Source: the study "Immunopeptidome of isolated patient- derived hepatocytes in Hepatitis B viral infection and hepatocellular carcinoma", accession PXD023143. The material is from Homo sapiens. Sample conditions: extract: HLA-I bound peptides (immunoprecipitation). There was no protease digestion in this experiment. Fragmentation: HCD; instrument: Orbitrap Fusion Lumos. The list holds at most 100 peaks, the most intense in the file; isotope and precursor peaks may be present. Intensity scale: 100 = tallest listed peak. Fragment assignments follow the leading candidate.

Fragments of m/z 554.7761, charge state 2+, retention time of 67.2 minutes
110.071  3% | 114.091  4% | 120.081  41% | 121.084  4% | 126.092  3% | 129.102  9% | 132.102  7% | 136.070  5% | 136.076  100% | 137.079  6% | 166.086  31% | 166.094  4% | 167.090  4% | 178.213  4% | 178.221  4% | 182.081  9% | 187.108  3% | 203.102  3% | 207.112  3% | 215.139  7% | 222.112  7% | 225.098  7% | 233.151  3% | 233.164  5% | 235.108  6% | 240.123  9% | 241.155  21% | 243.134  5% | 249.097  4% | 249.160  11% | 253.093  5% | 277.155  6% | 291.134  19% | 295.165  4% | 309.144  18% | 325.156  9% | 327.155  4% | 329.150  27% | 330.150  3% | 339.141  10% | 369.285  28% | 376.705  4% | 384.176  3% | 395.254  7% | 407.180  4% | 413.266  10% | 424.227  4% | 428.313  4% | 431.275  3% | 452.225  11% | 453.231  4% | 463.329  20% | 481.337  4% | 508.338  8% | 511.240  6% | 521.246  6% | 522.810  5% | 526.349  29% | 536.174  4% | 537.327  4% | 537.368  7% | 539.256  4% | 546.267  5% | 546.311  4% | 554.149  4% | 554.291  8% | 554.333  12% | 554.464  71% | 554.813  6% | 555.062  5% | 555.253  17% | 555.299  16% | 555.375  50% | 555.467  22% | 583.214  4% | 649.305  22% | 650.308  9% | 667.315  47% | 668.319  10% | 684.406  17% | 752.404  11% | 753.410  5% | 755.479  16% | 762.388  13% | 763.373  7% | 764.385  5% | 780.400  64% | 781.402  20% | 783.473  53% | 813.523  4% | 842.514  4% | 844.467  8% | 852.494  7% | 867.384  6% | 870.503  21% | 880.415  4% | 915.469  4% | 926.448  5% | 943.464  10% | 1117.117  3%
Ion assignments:
m/z 136.076: Y immonium
m/z 780.400: b7
m/z 667.315: b6
m/z 120.081: F immonium
m/z 166.086: y1
m/z 329.150: y2
m/z 649.305: b6-H2O
m/z 781.402: b7+i
m/z 762.388: b7-H2O
m/z 452.225: b4
m/z 249.160: internal-LY-CO
m/z 752.404: y6-H2O
m/z 339.141: b3
m/z 943.464: b8
m/z 668.319: b6+i
m/z 650.308: b6-H2O+i
m/z 325.156: b6-H2O(2+)
m/z 763.373: b7-NH3
m/z 225.098: b2
m/z 137.079: Y immonium+i
m/z 521.246: b5-H2O
m/z 277.155: internal-LY
m/z 753.410: y6-H2O+i
m/z 546.267: precursor-NH3(2+)
m/z 539.256: b5
m/z 121.084: F immonium+i
m/z 424.227: y3-H2O
m/z 915.469: a8
m/z 453.231: b4+i
m/z 167.090: y1+i
m/z 330.150: y2+i
m/z 110.071: H immonium
Proposed sequence: SHNLSQLYF (99%)
Mods: none | Molecular formula: C51H73N13O15 | Calculated monoisotopic mass: 1107.5349 Da | Precursor error: +2.5 ppm | Bonds covered: 7 of 8 | Protein's organism: Homo sapiens | Precursor neutral mass: 1107.538 Da | Residues whose order the peaks leave open: S1-H2